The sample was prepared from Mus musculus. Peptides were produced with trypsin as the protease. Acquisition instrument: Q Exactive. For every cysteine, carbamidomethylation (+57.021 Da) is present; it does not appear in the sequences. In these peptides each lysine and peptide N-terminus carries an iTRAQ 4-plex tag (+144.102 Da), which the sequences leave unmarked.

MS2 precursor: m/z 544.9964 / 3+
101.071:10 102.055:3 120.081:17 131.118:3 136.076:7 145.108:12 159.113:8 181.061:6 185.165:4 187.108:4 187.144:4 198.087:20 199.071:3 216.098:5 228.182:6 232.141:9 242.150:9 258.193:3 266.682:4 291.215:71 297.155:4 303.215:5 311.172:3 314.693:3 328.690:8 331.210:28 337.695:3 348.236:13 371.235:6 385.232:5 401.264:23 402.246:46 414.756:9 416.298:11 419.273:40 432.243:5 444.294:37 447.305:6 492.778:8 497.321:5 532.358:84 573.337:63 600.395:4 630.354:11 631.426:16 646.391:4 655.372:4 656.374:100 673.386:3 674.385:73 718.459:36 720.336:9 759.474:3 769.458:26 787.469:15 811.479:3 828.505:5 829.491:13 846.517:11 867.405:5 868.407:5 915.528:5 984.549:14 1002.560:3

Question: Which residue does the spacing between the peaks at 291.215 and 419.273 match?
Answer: With a residue mass of 128.059, glutamine (Q) matches the gap of 128.058.

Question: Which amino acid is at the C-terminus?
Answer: Lysine (K)

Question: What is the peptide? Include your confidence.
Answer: SVLETIQSVLQK
Certainty: firm

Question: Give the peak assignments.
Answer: 101.071 imm Q, 102.055 imm E, 145.108 whole tag, 159.113 internal SV-CO, 187.108 internal SV, 198.087 internal QS-H2O, 216.098 internal QS, 232.141 b1, 242.150 internal IQ, 266.682 y3^2, 291.215 y1, 303.215 a2, 331.210 b2, 401.264 y2-H2O, 402.246 y2-NH3, 414.756 y6-H2O^2, 416.298 a3, 419.273 y2, 444.294 b3, 532.358 y3, 573.337 b4, 631.426 y4, 646.391 a5, 656.374 b5-H2O, 674.385 b5, 718.459 y5, 759.474 a6, 769.458 b6-H2O, 787.469 b6, 828.505 y6-H2O, 829.491 y6-NH3, 846.517 y6, 915.528 b7, 984.549 b8-H2O, 1002.560 b8

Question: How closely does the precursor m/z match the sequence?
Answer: Since the calculated m/z is 544.9973, the error works out to -1.7 ppm.

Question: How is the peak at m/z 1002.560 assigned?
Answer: m/z 1002.560: b8, the first 8 residues (SVLETIQS), charge 1+.

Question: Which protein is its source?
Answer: Aquaporin-7 (Aqp7, O54794), residues 5 to 16.